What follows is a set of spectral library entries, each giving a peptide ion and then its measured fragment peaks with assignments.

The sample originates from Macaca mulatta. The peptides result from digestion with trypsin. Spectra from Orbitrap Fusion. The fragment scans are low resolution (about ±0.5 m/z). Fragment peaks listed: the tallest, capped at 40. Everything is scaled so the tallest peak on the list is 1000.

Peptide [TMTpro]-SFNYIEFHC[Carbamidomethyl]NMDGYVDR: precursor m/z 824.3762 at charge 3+
451.3 392
605.3 355
609.3 1000 y5
610.3 296 y5 isotope
633.7 408 y10++
635.6 373
636.0 323
653.3 245 b3
707.2 304 y11++
751.8 243 b9++
752.3 222
753.9 305
754.5 322
754.9 240
755.3 242
774.9 613
795.2 301
803.8 893
804.5 308
811.4 288
816.4 383 b4
842.5 233
849.4 394
879.1 322
879.6 394
880.0 246
885.6 318
930.4 337
931.8 557
932.4 778 b12++
969.3 288 y8
1058.5 662 b6
1059.5 279 b6 isotope
1108.0 323
1129.3 576 y9
1130.4 438 y9 isotope
1149.5 436 b16++
1150.1 267
1205.6 406 b7
1266.4 242 y10
Chance of being right: 0.99

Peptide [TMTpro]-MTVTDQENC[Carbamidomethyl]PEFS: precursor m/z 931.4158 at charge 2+
374.2 112
436.3 56 b1
479.2 383 y4
480.2 99 y4 isotope
636.4 205 b3
637.3 56 b3 isotope
639.3 166 y5
640.3 71 y5 isotope
670.8 49
692.3 132
692.8 125
737.4 90 b4
753.3 60 y6
754.4 49
805.4 142
805.9 197
806.4 61
852.5 95 b5
865.4 75 y7-NH3
870.4 81
870.9 50
878.9 351
879.4 396
880.0 82
913.5 48
914.4 59
922.4 57 precursor-H2O++
922.9 76
980.5 88 b6
981.4 68 b6 isotope
1109.6 120 b7
1110.6 72 b7 isotope
1223.6 223 b8
1224.6 120 b8 isotope
1226.5 114 y10
1227.5 56 y10 isotope
1366.6 49 b9-NH3
1383.7 1000 b9
1384.7 816 b9 isotope
1385.6 175
Chance of being right: 0.99